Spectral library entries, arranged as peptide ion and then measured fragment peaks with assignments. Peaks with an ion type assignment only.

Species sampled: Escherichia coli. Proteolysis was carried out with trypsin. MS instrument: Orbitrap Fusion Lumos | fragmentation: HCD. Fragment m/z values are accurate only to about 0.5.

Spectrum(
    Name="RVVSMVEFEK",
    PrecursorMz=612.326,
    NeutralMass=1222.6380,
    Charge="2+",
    mz=np.array([801.49, 129.19, 120.26, 147.17, 672.45, 423.22, 802.47, 573.38, 1049.61, 1077.59, 603.53, 948.56, 276.22, 920.54, 534.34, 784.45, 355.19, 1078.60, 673.44, 574.38]),
    rel=np.array([100, 79, 60, 60, 35, 34, 33, 32, 29, 28, 27, 27, 22, 20, 16, 15, 15, 15, 13, 13]),
    label=["b7", "a1", "immonium F", "y1", "b6", "y3", "b7 M+1", "b5", "y9-18 or a9", "b9", "parent-18^2", "b8", "y2", "a8", "y4-18 or y9^2", "b7-17", "b3", "b9 M+1", "b6 M+1", "b5 M+1"]
)
Posterior probability: 99%

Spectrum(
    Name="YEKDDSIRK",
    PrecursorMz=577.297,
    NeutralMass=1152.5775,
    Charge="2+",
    mz=np.array([733.38, 431.36, 129.10, 861.49, 495.86, 265.11, 568.00, 285.07, 618.40, 503.35, 734.44, 862.53, 293.17]),
    rel=np.array([100, 89, 87, 66, 60, 52, 47, 47, 46, 42, 30, 29, 26]),
    label=["y6", "y7^2", "y1-18", "y7", "y8^2", "a2", "parent-18^2", "y2-18", "y5", "y4", "y6 M+1", "y7 M+1", "b2"]
)
Posterior probability: 99%

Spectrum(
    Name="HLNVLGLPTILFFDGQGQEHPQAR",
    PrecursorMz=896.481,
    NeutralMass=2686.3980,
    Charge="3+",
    mz=np.array([471.38, 120.32, 747.56, 251.24, 223.27, 110.24, 175.28, 634.44, 1107.63, 608.42, 464.39, 737.45, 922.53, 577.47, 472.33, 229.30, 183.28]),
    rel=np.array([100, 93, 79, 78, 70, 68, 58, 56, 56, 51, 46, 40, 40, 39, 39, 39, 38]),
    label=["y4", "immonium F", "b7", "b2", "a2", "immonium H", "y1", "b6", "y10", "y5", "b4", "y6", "y8", "b5", "y4 M+1", "y2-17", "b3^2"]
)
Posterior probability: 90%

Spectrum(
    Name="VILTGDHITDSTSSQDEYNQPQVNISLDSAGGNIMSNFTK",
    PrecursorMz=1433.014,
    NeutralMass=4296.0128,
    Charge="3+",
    mz=np.array([727.43, 596.32, 1068.57, 736.43, 1226.74, 213.21, 185.16, 1065.67, 395.26, 1069.65, 248.17, 849.62, 136.13, 728.37, 1227.59, 509.27, 1541.75, 850.58, 840.43, 737.48, 1342.69, 1341.74, 1011.48, 198.13, 599.29, 950.48, 147.14, 1542.89, 1454.82, 484.29]),
    rel=np.array([100, 70, 67, 65, 57, 54, 50, 49, 47, 46, 45, 45, 42, 42, 34, 31, 30, 29, 29, 29, 28, 28, 28, 27, 26, 26, 24, 23, 22, 20]),
    label=["y6", "y5", "y10", "b7", "y12", "b2", "a2", "b10", "y3", "y10 M+1", "y2", "b8", "immonium Y", "y6 M+1", "y12 M+1", "y4", "y15", "b8 M+1", "y7", "b7 M+1", "y13 M+1", "y13", "y9", "y3^2", "b6", "b9", "y1", "y15 M+1", "y14", "b5"]
)
Posterior probability: 99%